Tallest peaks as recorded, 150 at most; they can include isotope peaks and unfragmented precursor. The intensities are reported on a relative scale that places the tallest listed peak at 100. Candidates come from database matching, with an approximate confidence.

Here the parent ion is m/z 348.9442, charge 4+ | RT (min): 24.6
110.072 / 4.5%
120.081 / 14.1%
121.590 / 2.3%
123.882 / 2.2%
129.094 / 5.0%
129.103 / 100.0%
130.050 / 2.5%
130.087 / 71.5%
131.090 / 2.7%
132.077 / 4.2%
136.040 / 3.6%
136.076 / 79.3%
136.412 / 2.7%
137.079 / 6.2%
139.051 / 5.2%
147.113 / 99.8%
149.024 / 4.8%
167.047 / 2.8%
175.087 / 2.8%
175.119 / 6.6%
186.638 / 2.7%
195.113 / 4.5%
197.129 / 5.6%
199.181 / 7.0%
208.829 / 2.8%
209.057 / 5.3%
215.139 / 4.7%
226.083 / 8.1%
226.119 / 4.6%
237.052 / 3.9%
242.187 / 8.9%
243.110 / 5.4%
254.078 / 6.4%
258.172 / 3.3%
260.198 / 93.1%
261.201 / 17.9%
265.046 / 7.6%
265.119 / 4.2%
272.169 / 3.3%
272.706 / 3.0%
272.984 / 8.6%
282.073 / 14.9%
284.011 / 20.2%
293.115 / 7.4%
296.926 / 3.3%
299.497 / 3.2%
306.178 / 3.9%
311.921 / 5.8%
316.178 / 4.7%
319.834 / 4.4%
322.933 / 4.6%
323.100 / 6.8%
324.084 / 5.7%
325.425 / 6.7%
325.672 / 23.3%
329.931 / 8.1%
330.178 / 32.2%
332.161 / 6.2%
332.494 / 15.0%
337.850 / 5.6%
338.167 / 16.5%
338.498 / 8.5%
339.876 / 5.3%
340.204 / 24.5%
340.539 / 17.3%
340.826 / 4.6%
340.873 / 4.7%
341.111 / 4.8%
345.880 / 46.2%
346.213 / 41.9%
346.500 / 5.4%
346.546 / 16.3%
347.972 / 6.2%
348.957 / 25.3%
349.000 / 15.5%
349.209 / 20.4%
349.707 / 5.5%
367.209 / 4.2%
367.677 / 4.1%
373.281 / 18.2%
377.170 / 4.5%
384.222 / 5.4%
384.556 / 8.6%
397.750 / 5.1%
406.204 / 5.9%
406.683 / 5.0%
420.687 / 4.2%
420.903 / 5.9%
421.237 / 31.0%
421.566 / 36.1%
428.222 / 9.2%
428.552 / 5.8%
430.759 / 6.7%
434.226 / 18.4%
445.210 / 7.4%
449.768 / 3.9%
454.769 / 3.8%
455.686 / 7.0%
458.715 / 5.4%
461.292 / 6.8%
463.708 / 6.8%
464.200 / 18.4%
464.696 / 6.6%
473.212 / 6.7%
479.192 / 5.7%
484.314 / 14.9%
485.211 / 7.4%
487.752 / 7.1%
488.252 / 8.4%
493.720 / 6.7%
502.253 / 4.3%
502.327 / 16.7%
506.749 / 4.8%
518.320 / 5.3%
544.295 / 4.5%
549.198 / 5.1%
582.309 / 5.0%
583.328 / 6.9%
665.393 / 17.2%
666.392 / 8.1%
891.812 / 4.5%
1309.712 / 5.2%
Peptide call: NQDNKKYEIIK 99%
Chemical formula: C61H101N17O20
Calculated monoisotopic mass: 1391.7409 Da
Mass error: +4.9 ppm
Share of listed intensity explained: 47%
Bond coverage: 8 of 10
Taxon: Homo sapiens
Measured neutral mass: 1391.748 Da
Order taken from the database: N1-Q2
Assigned peaks:
y1-H2O 129.103
y1 147.113
y2 260.198
immonium Y 136.076
y1-NH3 130.087
y8³⁺ 345.880
y8³⁺+i 346.213
y3 373.281
y2+i 261.201
y5 665.393
y4 502.327
y8³⁺+2i 346.546
y4-H2O 484.314
y2-H2O 242.187
y5+i 666.392
b2-NH3 226.083
y7²⁺ 461.292
immonium Y+i 137.079
y9³⁺ 384.222
b2 243.110
y8²⁺ 518.320
b3-NH3 341.111
b8³⁺ 340.826
y1-NH3+i 131.090

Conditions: Species sampled: Homo sapiens. Digestion was done with trypsin. Fragmented using HCD.